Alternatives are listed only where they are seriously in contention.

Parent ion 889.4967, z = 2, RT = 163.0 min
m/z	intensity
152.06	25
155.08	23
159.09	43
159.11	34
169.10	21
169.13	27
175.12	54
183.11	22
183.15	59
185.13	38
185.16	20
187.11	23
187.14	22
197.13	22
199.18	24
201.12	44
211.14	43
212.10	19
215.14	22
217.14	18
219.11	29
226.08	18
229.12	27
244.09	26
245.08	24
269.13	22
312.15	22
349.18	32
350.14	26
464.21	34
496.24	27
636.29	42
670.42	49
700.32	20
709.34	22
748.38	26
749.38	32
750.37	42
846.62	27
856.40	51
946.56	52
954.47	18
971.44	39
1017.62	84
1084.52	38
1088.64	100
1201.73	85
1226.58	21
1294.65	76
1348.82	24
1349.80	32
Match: SVGDAFLAAYLPILTAR
Conf.: high, 99%
Mods: none
Mass error: +0.8 ppm
Explained intensity: 31%
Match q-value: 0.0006
Source protein: Oxygen-dependent coproporphyrinogen-III oxidase (hemF, Q1LQA7)
Precursor neutral mass: 1776.979 Da
Residues whose order the peaks leave open: S1-V2, G3-A5, Y10-L11, P12-A16
Interpreted peaks:
* 159.11 = a2+
* 169.10 = b2-H2O+
* 175.12 = y1+
* 187.11 = b2+
* 244.09 = internal GDA
* 670.42 = y6+
* 946.56 = y8+
* 1017.62 = y9+
* 1088.64 = y10+
* 1201.73 = y11+
* 1348.82 = y12+

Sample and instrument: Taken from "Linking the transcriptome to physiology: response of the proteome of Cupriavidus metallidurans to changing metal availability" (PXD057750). The sample was taken from Cupriavidus metallidurans CH34. Digestion was done with trypsin. Instrument = Orbitrap Exploris 480; fragmentation = HCD.